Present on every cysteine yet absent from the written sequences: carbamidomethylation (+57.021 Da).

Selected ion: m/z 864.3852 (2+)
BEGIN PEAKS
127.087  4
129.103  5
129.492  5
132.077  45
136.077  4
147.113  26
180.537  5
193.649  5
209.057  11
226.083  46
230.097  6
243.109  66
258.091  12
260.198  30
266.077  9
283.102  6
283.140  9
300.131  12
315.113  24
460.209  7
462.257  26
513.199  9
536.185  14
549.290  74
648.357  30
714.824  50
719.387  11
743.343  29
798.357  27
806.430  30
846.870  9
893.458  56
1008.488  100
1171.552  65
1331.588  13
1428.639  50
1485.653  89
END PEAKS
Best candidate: NQGPCYDSSAVSSDIK
P(correct): 0.99
Mods: only the fixed ones
Molecular formula: C70H110N20O29S
Mass error: +5.2 ppm
Matched intensity: 89%
Backbone bonds with an ion: 13 of 15
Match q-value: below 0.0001
Observed mass: 1726.756 Da
Explained peaks: 1008.49 -> y10 | 1485.65 -> y14 | 549.29 -> y5 | 243.11 -> b2 | 1171.55 -> y11 | 893.46 -> y9 | 714.82 -> y13²⁺ | 1428.64 -> y13 | 226.08 -> b2-NH3 | 260.20 -> y2 | 806.43 -> y8 | 648.36 -> y6 | 743.34 -> y14²⁺ | 798.36 -> y15-H2O²⁺ | 147.11 -> y1 | 462.26 -> y4 | 315.11 -> int GPC | 536.19 -> int PCYD | 1331.59 -> y12 | 258.09 -> int PC | 300.13 -> b3 | 719.39 -> y7 | 283.14 -> int QGP | 230.10 -> int PC-CO | 283.10 -> b3-NH3 | 129.10 -> y1-H2O | 136.08 -> imm. Y

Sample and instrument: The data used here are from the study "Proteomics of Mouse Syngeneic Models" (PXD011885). Sample species: Mus musculus. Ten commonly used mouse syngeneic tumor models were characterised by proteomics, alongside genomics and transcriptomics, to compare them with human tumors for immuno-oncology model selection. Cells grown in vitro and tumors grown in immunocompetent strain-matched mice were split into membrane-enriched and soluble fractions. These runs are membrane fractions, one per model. Sample details: strain: A20; tumor type: B cell lymphoma; extract: membrane-enriched fraction. The proteins underwent trypsin digestion. Measured on Q Exactive (HCD).